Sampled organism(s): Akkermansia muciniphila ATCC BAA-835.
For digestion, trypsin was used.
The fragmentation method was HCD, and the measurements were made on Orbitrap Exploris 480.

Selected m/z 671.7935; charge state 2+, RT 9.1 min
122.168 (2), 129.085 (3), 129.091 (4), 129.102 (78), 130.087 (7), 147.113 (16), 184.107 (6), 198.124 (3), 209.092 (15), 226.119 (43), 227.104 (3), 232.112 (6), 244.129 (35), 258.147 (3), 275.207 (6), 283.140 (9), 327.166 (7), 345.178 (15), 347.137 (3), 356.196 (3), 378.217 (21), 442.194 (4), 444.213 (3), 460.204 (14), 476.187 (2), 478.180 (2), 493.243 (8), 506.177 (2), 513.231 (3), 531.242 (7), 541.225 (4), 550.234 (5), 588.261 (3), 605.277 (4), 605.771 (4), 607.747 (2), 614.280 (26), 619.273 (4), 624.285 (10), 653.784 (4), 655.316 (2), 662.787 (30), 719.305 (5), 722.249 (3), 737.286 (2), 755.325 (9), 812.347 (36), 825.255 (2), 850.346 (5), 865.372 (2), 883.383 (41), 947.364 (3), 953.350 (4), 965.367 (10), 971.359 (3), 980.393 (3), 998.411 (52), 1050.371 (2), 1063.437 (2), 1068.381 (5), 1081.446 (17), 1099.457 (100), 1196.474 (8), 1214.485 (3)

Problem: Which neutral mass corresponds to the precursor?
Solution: 1341.572 Da, i.e. (m/z − 1.00728) × 2.

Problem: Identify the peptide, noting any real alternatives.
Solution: DKTDAGMMDCKK - near certain, 99%

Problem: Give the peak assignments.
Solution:
y1-H2O	129.102
y1-NH3	130.087
y1	147.113
b2-H2O	226.119
b2-NH3	227.104
CK internal	232.112
b2	244.129
y2	275.207
b3-H2O	327.166
b3	345.178
DCK internal	347.137
y3	378.217
y8 2+	442.194
b4	460.204
MDCK internal	478.180
y4	493.243
b5-H2O	513.231
b5	531.242
y10-H2O 2+	541.225
y10 2+	550.234
b6	588.261
y11-H2O 2+	605.277
y11-NH3 2+	605.771
y11 2+	614.280
y5	624.285
parent-H2O 2+	662.787
b7	719.305
y6	755.325
y7	812.347
b8	850.346
y8-H2O	865.372
y8	883.383
b9-H2O	947.364
b9	965.367
y9-H2O	980.393
y9	998.411
b10-H2O	1050.371
b10	1068.381
y10-H2O	1081.446
y10	1099.457
b11	1196.474